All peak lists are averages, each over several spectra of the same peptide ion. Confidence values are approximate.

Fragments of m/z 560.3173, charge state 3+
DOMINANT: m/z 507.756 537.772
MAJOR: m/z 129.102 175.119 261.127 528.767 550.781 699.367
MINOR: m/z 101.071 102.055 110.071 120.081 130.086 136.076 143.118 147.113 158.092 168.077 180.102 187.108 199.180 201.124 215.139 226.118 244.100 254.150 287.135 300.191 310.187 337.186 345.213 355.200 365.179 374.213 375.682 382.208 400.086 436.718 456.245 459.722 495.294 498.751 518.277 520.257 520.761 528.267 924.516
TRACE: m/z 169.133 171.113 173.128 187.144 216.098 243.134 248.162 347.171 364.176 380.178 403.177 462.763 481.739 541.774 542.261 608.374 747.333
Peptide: QGTLLIEPKPQEPTK
Confidence in the match: 90%
Modifications: none; Formula: C75H127N19O24; Theoretical neutral mass: 1677.9301 Da; Share of listed intensity explained: 23%; Cleavages seen: 6 of 14; Species: Escherichia coli
Fragment matches: y6 699.367; y1-H2O 129.102; y3 345.213; y1 147.113; y8 924.516; b5-H2O 495.294; b3 287.135; y1-NH3 130.086; y9-H2O 2+ 518.277; a1 101.071; b4-H2O 382.208; a2 158.092; immonium E 102.055; y4-H2O 456.245; b2-H2O 168.077; y8 2+ 462.763; b6-H2O 608.374; y2 248.162

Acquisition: The material is from Escherichia coli. Fragmented using HCD.